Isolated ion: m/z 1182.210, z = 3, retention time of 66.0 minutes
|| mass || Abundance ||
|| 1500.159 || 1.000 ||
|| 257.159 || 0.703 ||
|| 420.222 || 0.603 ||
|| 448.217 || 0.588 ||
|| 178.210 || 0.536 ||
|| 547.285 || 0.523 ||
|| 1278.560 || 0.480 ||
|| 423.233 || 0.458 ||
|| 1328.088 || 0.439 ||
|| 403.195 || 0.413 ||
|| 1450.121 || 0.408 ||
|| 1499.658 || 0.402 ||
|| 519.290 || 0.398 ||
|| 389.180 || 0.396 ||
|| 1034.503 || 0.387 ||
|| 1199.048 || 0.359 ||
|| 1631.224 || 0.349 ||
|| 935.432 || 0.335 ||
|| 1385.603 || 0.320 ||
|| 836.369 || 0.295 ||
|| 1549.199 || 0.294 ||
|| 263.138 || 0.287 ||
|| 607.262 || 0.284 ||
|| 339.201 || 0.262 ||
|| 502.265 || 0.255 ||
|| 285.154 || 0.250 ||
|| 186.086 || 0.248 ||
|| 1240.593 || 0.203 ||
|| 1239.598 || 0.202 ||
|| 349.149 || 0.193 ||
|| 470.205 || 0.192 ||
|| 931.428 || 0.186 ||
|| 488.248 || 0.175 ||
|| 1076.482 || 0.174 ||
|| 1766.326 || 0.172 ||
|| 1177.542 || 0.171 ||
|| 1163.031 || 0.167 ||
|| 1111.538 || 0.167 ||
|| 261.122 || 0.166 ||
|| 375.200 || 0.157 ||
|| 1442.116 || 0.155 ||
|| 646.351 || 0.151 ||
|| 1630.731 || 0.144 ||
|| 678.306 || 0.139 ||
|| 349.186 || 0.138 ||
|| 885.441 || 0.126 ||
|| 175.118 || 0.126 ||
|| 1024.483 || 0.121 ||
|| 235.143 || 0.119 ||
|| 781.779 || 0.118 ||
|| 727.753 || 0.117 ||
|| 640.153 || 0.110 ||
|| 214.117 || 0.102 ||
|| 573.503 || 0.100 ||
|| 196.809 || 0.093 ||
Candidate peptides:
* AGGVYVVEDVC(cam)ANYWTSYRDQPESFIDFTR: 0.99
Modified residues: carbamidomethylation on C11
Elemental formula: C159H226N40O51S
Calculated mass: 3543.6041 Da
Bonds covered: 16 of 29
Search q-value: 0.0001
Precursor neutral mass: 3543.608 Da
Identified fragments: 175.12 = y1 | 423.23 = y3 | 885.44 = y7 | 1111.54 = y9 | 1239.60 = y10 | 931.43 = y15(2+) | 1024.48 = y16(2+) | 1163.03 = y18(2+) | 1278.56 = y20(2+) | 1328.09 = y21(2+) | 1385.60 = y22(2+) | 1450.12 = y23(2+) | 1499.66 = y24(2+) | 1549.20 = y25(2+) | 1630.73 = y26(2+) | 186.09 = b3 | 285.15 = b4 | 448.22 = b5 | 547.29 = b6 | 646.35 = b7 | 261.12 = y4-NH3(2+) | 257.16 = a4 | 420.22 = a5 | 519.29 = a6 | 214.12 = int. GGV | 349.15 = int. ANY | 1240.59 = y10 13C | 1500.16 = y24(2+) 13C | 1631.22 = y26(2+) 13C

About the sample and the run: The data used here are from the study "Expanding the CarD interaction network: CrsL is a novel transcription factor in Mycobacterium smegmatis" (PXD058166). Material from Mycolicibacterium smegmatis was analysed. Anti-FLAG M2 resin immunoprecipitation from lysates, elution with 3x FLAG peptide, tryptic digestion; nanoLC on Acclaim PepMap100 50 cm column coupled to Orbitrap Fusion Lumos, label-free. Sample conditions: material: cells; genotype: ApeB-FLAG; treatment: anhydrotetracycline induction; dose: 10 ng/mL anhydrotetracycline; time: stationary phase (24 h); medium: Middlebrook 7H9 with 0.2% glycerol and 0.05% Tween 80; extract: anti-FLAG immunoprecipitation eluate. Digestion was done with trypsin. Tandem mass spectra were obtained on Orbitrap Fusion Lumos by means of HCD fragmentation.